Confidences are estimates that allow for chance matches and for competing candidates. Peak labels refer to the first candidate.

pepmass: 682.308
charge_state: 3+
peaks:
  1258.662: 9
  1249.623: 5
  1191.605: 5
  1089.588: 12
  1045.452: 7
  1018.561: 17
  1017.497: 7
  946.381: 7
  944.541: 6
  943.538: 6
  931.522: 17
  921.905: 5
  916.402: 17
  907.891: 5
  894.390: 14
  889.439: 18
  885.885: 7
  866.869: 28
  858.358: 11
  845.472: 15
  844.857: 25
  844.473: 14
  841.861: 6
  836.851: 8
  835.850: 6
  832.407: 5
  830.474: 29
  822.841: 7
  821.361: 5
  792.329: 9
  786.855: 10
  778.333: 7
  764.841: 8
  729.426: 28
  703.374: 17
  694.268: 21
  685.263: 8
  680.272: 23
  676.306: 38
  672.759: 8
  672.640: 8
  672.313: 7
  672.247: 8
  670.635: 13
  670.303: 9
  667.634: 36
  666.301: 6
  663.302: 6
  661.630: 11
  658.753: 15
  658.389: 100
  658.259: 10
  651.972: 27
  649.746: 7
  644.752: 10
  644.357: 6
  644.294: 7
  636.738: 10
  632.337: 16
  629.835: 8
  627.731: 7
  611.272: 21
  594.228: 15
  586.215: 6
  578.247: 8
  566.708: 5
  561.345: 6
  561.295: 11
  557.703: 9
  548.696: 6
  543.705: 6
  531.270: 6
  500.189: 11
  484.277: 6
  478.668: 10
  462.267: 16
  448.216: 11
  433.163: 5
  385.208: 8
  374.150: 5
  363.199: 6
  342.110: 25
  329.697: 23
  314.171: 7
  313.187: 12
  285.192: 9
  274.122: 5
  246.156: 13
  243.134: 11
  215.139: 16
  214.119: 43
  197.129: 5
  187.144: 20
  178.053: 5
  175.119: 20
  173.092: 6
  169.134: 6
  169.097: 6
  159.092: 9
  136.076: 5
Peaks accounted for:
| m/z | ion |
|---|---|
| 175.119 | y1 |
| 214.119 | b3 |
| 285.192 | a4 |
| 313.187 | b4 |
| 329.697 | y6(2+) |
| 363.199 | y3 |
| 462.267 | y4 |
| 484.277 | internal-PVVST |
| 611.272 | y17(3+) |
| 644.294 | y18(3+) |
| 658.389 | y6 |
| 663.302 | y19(3+) |
| 676.306 | precursor-H2O(3+) |
| 729.426 | y7 |
| 778.333 | y15-NH3(2+) |
| 786.855 | y15(2+) |
| 830.474 | y8 |
| 858.358 | y16-NH3(2+) |
| 866.869 | y16(2+) |
| 907.891 | y17-NH3(2+) |
| 916.402 | y17(2+) |
| 931.522 | y9 |
| 1018.561 | y10 |
| 1089.588 | y11 |
| 1249.623 | y12 |
Best match: GGVVC[Carbamidomethyl]GDLC[Carbamidomethyl]ASTTAPVVSTR, carrying a calcium ion in place of two protons (+37.947 Da) at an undetermined site
Conf.: highly likely, 90%
Protein: Keratin, type II cuticular Hb6 (KRT86, O43790); Location: 433-452

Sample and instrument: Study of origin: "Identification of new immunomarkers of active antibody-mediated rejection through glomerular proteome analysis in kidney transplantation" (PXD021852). This sample is of Homo sapiens origin. The sample: material: laser-microdissected glomeruli from FFPE kidney allograft biopsy. Digest: trypsin. Run on Orbitrap Fusion Lumos.